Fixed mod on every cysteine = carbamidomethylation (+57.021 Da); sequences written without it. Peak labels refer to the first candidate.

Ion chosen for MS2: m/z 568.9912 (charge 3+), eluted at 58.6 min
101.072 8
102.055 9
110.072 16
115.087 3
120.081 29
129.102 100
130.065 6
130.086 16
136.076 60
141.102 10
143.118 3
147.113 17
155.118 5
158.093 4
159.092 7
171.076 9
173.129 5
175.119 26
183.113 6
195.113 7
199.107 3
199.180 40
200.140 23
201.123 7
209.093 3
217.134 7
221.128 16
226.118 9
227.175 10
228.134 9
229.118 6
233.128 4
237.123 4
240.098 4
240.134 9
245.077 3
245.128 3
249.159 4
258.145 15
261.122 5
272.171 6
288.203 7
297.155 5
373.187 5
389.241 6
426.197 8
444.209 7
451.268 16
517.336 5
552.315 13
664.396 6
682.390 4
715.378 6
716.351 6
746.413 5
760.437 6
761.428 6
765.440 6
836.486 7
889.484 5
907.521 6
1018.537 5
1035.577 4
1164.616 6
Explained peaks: y1+ +K at 147.113, y3+ +LE at 389.241, y4+ +K at 517.336, y5+ +F at 664.396, y6+ +T at 765.440, y7+ +A at 836.486, y8+ +A at 907.521, y9+ +Q at 1035.577, y10+ +E at 1164.616, y12++ +AK at 682.390, b2+ +LL at 227.175, y1-H2O+ at 129.102, y1-NH3+ at 130.086, y2-H2O+ at 258.145, y9-NH3+ at 1018.537, a2+ at 199.180, internal-DAKE at 444.209, Q immonium at 101.072, E immonium at 102.055, F immonium at 120.081
Top hit: LLDAKEQAATFKLEK (confidence 99%)
Elemental formula: C77H129N19O24; Theoretical neutral mass: 1703.9458 Da; Matched intensity: 45%; Bonds covered: 11 of 14; Precursor neutral mass: 1703.952 Da

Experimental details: The sample analysed here came from Homo sapiens. The sample: material: fibroblast cells; treatment: interleukin 1-beta; extract: nuclear protein fraction; method: data-dependent LC-MS/MS, Q Exactive, label-free. The proteins had been digested by trypsin. Fragmentation: HCD.